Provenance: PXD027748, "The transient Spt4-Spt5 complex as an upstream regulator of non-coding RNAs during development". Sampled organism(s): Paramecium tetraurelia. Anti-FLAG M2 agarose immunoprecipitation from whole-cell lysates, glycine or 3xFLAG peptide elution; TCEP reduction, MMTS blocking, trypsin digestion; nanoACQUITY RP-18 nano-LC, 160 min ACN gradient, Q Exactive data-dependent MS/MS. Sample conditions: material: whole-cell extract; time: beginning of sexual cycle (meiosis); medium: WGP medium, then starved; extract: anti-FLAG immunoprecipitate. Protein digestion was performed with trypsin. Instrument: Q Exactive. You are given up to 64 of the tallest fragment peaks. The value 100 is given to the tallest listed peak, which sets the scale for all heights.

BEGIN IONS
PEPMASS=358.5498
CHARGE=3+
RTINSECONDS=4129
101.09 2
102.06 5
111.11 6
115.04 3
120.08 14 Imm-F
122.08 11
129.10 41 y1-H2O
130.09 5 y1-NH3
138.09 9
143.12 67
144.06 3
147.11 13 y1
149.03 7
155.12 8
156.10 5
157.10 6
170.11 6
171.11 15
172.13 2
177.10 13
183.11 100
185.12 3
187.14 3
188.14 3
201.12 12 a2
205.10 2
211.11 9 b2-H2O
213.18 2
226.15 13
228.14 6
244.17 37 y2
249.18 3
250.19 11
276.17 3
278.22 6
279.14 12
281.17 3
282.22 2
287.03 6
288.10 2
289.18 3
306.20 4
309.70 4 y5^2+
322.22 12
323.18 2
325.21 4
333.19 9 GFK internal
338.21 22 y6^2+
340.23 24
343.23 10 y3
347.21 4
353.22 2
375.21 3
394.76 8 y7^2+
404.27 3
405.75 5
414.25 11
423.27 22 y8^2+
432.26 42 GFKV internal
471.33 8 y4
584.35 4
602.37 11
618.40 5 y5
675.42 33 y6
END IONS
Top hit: EVGLGFKVPK, probability 0.99
Error: -0.5 ppm
Backbone bonds with an ion: 8 of 9
Neutral mass: 1072.628 Da
Order not shown by the fragments: E1-V2